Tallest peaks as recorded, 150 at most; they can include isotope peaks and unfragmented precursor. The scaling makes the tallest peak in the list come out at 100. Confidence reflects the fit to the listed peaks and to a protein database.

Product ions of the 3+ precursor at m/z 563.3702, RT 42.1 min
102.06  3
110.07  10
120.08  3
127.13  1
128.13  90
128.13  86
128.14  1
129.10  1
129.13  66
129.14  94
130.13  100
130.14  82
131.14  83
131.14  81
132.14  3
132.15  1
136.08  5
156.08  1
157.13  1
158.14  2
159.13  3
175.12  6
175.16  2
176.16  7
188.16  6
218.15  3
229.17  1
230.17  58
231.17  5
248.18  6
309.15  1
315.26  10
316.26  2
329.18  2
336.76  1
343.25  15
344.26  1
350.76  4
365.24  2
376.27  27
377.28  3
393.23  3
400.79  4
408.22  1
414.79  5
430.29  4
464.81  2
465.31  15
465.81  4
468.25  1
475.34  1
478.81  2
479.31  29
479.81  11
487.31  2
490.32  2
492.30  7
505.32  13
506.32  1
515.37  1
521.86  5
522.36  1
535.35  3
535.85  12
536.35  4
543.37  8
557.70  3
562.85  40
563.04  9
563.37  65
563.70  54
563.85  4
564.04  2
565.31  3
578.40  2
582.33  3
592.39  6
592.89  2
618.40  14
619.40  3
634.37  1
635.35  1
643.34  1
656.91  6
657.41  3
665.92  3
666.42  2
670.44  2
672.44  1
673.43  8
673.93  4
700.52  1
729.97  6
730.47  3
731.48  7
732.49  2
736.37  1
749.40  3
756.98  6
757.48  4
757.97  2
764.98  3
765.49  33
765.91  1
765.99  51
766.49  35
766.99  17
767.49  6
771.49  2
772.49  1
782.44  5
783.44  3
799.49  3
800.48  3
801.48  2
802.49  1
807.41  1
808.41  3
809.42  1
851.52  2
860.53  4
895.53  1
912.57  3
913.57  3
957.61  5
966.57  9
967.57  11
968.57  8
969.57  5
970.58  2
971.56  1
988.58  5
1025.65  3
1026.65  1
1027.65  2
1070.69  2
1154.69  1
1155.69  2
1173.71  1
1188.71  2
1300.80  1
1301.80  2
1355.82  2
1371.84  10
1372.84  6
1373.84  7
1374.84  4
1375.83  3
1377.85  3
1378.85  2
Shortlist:
1. [TMT6plex]-LK[TMT6plex]QEILEK[TMT6plex]	0.99
PTMs: a TMT 6/10/11-plex tag on the N-terminus, a TMT 6/10/11-plex tag on K2 and a TMT 6/10/11-plex tag on K8
Calculated mass: 1687.0852 Da
Explained intensity: 69%
Cleavages seen: 7 of 7
From protein: FK506-binding protein 15 (FKBP15, Q5T1M5)
Protein's organism: Homo sapiens
Precursor neutral mass: 1687.089 Da
Residues whose order the peaks leave open: none
Ion assignments: 130.13 -> reporter ion | 129.14 -> reporter ion | 128.13 -> reporter ion | 128.13 -> reporter ion | 131.14 -> reporter ion | 130.14 -> reporter ion | 131.14 -> reporter ion | 129.13 -> reporter ion | 563.37 -> precursor+++ | 230.17 -> cleaved tag | 563.70 -> precursor+++ 13C | 479.31 -> b4++ | 376.27 -> y1 | 343.25 -> b1 | 618.40 -> y3 | 505.32 -> y2 | 535.85 -> b5++ | 479.81 -> b4++ 13C | 315.26 -> a1 | 673.43 -> y7++ | 731.48 -> y4 | 592.39 -> b6++ | 656.91 -> b7++ | 414.79 -> b3++ | 988.58 -> y6 | 957.61 -> b4 | 231.17 -> cleaved tag 13C | 860.53 -> y5 | 536.35 -> b5++ 13C | 350.76 -> b2++ | 673.93 -> y7++ 13C | 557.70 -> precursor-NH3+++ | 377.28 -> y1 13C | 102.06 -> imm. E | 132.14 -> reporter ion 13C | 657.41 -> b7++ 13C | 619.40 -> y3 13C | 1070.69 -> b5 | 487.31 -> y2-H2O | 592.89 -> b6++ 13C | 732.49 -> y4 13C | 316.26 -> a1 13C | 564.04 -> precursor+++ 13C2 | 128.14 -> reporter ion | 127.13 -> reporter ion | 344.26 -> b1 13C | 506.32 -> y2 13C | 700.52 -> b2 | 132.15 -> reporter ion 13C | 971.56 -> y6-NH3

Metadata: The biological source of the sample is Homo sapiens. Protease: trypsin. Instrument used: Q Exactive. Fragmentation used: HCD.